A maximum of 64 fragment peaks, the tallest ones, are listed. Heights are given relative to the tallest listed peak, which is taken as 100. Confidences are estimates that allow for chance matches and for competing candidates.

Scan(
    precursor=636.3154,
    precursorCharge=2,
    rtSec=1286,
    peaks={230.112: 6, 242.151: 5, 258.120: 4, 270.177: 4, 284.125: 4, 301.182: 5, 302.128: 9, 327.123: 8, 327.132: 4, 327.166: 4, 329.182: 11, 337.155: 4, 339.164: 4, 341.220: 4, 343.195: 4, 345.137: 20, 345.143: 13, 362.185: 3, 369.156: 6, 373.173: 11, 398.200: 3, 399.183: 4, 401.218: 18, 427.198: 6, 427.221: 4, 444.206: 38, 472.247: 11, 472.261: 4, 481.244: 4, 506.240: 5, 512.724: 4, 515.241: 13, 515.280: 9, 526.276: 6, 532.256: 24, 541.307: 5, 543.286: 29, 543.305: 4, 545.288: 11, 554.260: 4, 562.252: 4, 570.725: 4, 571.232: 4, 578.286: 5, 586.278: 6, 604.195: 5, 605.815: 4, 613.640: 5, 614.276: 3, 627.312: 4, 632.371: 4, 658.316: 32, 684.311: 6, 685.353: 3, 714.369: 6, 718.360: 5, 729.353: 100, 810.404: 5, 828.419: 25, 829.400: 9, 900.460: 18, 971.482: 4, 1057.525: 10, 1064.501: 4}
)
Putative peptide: VDSAAVADAAPER
Chance of being right: 0.99
Other contenders: none found
Modifications: none; Matched intensity: 54%; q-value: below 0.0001; Source protein: DctA-YdbH superfamily protein (CCNA_03665, A0A0H3CCS4); Protein positions: 679-691
Marked peaks:
mz,ion
401.218,y3
472.247,y4
658.316,y6
828.419,y8
1057.525,y11
373.173,b4
444.206,b5
543.286,b6
729.353,b8
810.404,y8-H2O
284.125,b3-H2O
515.280,a6
627.312,precursor-H2O++
230.112,internal SAA
242.151,internal AAV
329.182,internal SAAV
345.143,internal DSAA

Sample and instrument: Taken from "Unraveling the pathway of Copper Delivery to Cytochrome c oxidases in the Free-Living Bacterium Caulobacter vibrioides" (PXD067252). This one is from Caulobacter vibrioides NA1000. Digestion of the proteins employed trypsin. Tandem mass spectra were obtained on timsTOF Pro.